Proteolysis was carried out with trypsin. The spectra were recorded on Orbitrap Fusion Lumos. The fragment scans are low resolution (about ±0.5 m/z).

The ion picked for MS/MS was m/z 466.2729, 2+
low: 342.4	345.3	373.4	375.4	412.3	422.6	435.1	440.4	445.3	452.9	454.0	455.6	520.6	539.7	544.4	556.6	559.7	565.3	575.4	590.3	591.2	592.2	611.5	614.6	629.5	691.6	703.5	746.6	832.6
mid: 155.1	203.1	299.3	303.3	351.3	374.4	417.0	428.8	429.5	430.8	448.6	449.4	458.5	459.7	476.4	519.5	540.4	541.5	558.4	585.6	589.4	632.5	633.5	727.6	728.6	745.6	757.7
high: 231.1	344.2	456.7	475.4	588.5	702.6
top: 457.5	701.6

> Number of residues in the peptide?
It has 8 residues.

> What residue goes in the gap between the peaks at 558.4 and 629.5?
The residue mass of alanine (A) is 71.0, which matches the gap of 71.1.

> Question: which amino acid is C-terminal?
Arginine, R.

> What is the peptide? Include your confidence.
* VMLLTAQR: 99%

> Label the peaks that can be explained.
203.1 a2; 231.1 b2; 303.3 y2; 344.2 b3; 374.4 y3; 375.4 y3 13C; 429.5 a4; 475.4 y4; 476.4 y4 13C; 540.4 b5-H2O; 558.4 b5; 588.5 y5; 589.4 y5 13C; 611.5 b6-H2O; 629.5 b6; 701.6 y6; 702.6 y6 13C; 757.7 b7; 832.6 y7

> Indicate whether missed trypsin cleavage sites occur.
Missed sites: 0.

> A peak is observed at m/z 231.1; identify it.
The annotation at m/z 231.1 is b2, which stands for the first 2 residues (VM), charge 1+.

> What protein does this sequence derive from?
SIS domain-containing protein (SELMODRAFT_117788, D8SIX9), residues 86 to 93; number of other genes with the same peptide: 1.

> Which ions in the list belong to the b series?
b2, b3, b5, b6 and b7.